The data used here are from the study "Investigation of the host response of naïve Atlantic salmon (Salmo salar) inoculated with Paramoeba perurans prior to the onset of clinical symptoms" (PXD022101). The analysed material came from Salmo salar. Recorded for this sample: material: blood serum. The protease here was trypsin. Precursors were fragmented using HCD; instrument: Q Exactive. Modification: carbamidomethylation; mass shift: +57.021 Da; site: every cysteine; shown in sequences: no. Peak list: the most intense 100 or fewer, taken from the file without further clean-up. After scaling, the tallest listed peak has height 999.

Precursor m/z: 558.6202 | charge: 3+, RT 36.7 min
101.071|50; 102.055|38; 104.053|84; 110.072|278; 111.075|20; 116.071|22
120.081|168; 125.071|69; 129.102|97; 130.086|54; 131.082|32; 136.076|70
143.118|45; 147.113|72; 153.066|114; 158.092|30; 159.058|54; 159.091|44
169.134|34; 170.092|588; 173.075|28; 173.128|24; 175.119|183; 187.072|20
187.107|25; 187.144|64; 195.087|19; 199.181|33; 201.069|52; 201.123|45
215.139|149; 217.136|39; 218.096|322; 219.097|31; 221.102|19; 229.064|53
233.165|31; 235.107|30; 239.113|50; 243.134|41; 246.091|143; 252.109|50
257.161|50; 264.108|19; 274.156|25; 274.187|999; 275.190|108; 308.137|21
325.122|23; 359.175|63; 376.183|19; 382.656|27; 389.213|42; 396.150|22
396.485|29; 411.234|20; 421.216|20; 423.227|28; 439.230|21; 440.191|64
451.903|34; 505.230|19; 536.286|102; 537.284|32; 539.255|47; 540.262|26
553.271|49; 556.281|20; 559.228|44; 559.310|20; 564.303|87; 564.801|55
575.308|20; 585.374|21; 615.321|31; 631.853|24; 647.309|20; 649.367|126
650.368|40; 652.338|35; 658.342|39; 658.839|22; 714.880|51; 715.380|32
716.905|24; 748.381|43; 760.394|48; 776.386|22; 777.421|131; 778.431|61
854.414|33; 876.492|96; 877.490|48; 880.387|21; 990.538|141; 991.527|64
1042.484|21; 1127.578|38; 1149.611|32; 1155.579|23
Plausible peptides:
* NMLSTHNVQLFDVR [near certain]
Mods: none | Monoisotopic mass: 1672.8355 Da | Precursor mass error: +1.9 ppm | Bonds covered: 11 of 13 | Precursor neutral mass: 1672.839 Da
Matched peaks:
* 175.119 = y1
* 274.187 = y2
* 389.213 = y3
* 536.286 = y4
* 649.367 = y5
* 777.421 = y6
* 876.492 = y7
* 990.538 = y8
* 564.303 = y9++
* 658.342 = y11++
* 439.230 = y11+++
* 714.880 = y12++
* 246.091 = b2
* 359.175 = b3
* 158.092 = y1-NH3
* 257.161 = y2-NH3
* 760.394 = y6-NH3
* 229.064 = b2-NH3
* 218.096 = a2
* 173.128 = internal LS-CO
* 201.123 = internal LS
* 221.102 = internal TH-H2O
* 239.113 = internal TH
* 252.109 = internal HN
* 440.191 = internal STHN
* 101.071 = imm Q
* 104.053 = imm M
* 110.072 = imm H
* 120.081 = imm F
* 111.075 = imm H M+1
* 219.097 = a2 M+1
* 275.190 = y2 M+1
* 537.284 = y4 M+1
* 564.801 = y9++ M+1
* 650.368 = y5 M+1
* 658.839 = y11++ M+1
* 715.380 = y12++ M+1
* 778.431 = y6 M+1
* 877.490 = y7 M+1